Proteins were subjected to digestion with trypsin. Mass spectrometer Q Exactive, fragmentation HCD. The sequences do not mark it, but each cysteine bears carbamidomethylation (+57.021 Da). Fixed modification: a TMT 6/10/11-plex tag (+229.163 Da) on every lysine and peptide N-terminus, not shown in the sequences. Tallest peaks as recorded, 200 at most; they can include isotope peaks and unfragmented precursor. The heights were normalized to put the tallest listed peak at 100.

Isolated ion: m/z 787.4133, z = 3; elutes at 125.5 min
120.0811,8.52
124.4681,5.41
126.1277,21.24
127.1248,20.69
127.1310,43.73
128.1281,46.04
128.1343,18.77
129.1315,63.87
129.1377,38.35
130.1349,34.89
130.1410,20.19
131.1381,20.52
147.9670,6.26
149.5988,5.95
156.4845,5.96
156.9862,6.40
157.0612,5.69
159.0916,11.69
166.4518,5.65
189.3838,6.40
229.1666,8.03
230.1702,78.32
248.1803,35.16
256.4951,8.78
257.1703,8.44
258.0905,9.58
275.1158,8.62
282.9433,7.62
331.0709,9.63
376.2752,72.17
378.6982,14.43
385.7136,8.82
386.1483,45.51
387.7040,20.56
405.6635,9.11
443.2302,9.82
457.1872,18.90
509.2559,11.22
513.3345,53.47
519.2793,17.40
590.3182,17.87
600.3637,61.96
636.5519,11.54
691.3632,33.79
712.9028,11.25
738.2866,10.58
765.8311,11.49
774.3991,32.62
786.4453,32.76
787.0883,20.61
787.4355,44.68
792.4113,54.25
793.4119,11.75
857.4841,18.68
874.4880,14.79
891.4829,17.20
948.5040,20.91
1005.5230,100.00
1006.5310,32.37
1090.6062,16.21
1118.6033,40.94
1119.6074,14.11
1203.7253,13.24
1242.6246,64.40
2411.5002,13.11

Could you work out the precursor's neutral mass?
That works out to 2359.218 Da: (m/z − 1.00728) × 3.

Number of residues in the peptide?
18 amino acid residues.

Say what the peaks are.
* 376.28 = y1
* 513.33 = y2
* 257.17 = y2(2+)
* 600.36 = y3
* 857.48 = y5
* 1242.62 = y8
* 519.28 = b3
* 590.32 = b4
* 691.36 = b5
* 792.41 = b6
* 891.48 = b7
* 948.50 = b8
* 1005.52 = b9
* 1118.60 = b10
* 774.40 = b6-18
* 1090.61 = a10
* 258.09 = PC internal
* 386.15 = PCQ internal
* 457.19 = PCQA internal
* 159.09 = imm W
* 230.17 = cleaved tag
* 126.13 = reporter
* 127.12 = reporter
* 127.13 = reporter
* 128.13 = reporter
* 128.13 = reporter
* 129.13 = reporter
* 129.14 = reporter
* 130.13 = reporter
* 130.14 = reporter
* 131.14 = reporter
* 793.41 = b6 13C
* 1006.53 = b9 13C
* 1119.61 = b10 13C

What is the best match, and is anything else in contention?
GTMATTVGGLPCQAWSHK, 0.99

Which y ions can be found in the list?
y1, y2, y3, y5 and y8.

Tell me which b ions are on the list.
b3, b4, b5, b6, b7, b8, b9 and b10.

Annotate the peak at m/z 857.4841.
m/z 857.4841 represents y5, namely the last 5 residues (AWSHK), charge 1+.

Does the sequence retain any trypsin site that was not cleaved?
None were missed.